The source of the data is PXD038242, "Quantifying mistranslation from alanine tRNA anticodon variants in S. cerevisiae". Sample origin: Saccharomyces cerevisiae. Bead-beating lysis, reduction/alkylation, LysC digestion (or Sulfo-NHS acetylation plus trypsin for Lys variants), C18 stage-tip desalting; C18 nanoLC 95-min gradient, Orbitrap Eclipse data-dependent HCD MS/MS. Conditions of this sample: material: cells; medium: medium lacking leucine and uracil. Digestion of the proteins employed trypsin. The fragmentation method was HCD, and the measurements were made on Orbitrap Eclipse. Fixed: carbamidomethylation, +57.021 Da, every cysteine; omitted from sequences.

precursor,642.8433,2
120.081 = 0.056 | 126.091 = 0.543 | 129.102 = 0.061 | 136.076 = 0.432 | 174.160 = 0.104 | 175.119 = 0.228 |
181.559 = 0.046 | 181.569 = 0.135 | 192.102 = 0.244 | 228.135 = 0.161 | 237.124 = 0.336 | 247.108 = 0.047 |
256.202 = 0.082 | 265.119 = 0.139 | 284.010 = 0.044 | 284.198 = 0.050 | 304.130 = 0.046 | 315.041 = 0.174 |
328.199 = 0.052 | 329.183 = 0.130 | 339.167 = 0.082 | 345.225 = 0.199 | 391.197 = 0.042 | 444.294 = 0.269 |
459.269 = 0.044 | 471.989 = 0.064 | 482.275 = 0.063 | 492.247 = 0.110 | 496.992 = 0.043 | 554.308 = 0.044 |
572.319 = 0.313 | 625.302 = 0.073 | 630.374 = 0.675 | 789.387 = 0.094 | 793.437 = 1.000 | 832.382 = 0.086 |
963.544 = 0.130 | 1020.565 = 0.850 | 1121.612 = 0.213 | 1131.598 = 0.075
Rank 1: YTGK[Acetyl]YWVK[Acetyl]R
ID confidence: highly likely, 90%
PTMs: acetylation on K4 and acetylation on K8
Error: +4.5 ppm
Bond coverage: 8 of 8
From protein: Oxysterol-binding protein homolog 2 (OSH2, Q12451)
Protein positions: 1263-1271
Taxon: Saccharomyces cerevisiae
Observed mass: 1283.672 Da
Order taken from the database: none
Peak assignments:
y1: 175.119
y2: 345.225
y3: 444.294
y4: 630.374
y5: 793.437
y6: 963.544
y6(2+): 482.275
y7: 1020.565
y8: 1121.612
b2: 265.119
b4: 492.247
y2-NH3: 328.199
b2-H2O: 247.108
b3-H2O: 304.130
a2: 237.124
int. GK[Acetyl]: 228.135
int. TGK[Acetyl]: 329.183
int. GK[Acetyl]Y: 391.197
imm K(ac)-NH3: 126.091
imm Y: 136.076